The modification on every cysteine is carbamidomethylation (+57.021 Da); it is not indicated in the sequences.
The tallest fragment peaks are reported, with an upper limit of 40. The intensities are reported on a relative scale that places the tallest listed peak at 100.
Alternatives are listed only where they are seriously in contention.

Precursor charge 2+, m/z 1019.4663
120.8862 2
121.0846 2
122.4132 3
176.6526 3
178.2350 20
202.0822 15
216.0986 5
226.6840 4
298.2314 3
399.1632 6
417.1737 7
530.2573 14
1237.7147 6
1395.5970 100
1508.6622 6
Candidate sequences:
1. NSSQILPVDDTNSEEDFK [tentative]
Explained peaks:
1395.60: y(12)
202.08: b(2)
530.26: b(5)
417.17: b(4)
1508.66: y(13)
399.16: b(4)-H2O
216.10: int SQ

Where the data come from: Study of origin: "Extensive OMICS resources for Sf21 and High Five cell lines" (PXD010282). Species listed for the study: Spodoptera frugiperda and Trichoplusia ni. The peptides come from proteins digested with trypsin. Note that fragments of known charge are reported as if singly charged.